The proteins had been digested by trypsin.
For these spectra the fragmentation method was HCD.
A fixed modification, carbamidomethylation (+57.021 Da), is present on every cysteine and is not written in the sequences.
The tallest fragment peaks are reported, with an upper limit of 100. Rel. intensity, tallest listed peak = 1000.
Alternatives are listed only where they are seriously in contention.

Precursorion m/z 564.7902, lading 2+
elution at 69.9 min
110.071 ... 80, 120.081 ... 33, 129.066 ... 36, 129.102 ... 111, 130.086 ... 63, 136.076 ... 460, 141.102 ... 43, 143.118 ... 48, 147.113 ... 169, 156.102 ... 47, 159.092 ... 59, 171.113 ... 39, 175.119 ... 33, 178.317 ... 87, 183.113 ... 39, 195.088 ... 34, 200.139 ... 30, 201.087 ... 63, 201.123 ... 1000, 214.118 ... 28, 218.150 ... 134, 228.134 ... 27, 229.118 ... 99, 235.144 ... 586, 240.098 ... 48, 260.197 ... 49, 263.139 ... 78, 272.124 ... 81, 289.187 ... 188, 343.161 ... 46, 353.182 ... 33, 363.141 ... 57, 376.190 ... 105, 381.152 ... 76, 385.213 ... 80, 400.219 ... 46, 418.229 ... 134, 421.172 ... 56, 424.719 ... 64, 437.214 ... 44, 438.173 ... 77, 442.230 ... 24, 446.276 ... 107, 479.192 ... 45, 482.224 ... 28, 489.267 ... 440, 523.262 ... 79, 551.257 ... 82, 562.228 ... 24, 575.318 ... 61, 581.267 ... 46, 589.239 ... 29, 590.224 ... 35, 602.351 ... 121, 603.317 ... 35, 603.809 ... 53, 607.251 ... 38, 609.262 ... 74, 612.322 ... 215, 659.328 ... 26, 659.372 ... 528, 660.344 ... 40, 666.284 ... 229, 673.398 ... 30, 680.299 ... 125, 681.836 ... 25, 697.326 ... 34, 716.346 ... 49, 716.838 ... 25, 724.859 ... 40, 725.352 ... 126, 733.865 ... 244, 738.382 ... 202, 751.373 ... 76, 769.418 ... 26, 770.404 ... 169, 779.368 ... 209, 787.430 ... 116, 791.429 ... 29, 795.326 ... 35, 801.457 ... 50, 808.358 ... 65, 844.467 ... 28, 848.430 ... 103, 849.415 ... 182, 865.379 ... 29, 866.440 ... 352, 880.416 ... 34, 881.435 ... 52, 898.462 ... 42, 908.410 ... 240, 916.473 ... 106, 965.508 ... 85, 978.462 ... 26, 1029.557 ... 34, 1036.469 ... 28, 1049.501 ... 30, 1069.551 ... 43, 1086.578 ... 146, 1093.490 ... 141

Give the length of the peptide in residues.
A total of 8 residues.

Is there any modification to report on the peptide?
The answer is no.

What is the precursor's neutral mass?
1127.566 Da, where the mass equals 2 times (m/z − 1.00728).

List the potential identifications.
YVQYEWLK
Posterior probability: 99%

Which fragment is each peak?
235.144 a2, 136.076 imm(Y), 866.440 y6, 738.382 y5, 849.415 y6-NH3, 147.113 y1, 129.102 y1-H2O, 446.276 y3, 848.430 y6-H2O, 965.508 y7, 263.139 b2, 424.719 y6-H2O++, 130.086 y1-NH3, 575.318 y4, 159.092 imm(W), 421.172 int QYE, 260.197 y2, 479.192 int YEW, 607.251 int QYEW
Likely co-fragmented peptide: DINEHGIEQGLAEAAK (3+), giving 218.150 y2, 229.118 b2, 289.187 y3, 343.161 b3, 418.229 y4, 489.267 y5, 602.351 y6, 609.262 b5, 659.372 y7, 666.284 b6, 779.368 b7, 787.430 y8, 908.410 b8, 916.473 y9, 1029.557 y10, 1036.469 b9, 1086.578 y11, 1093.490 b10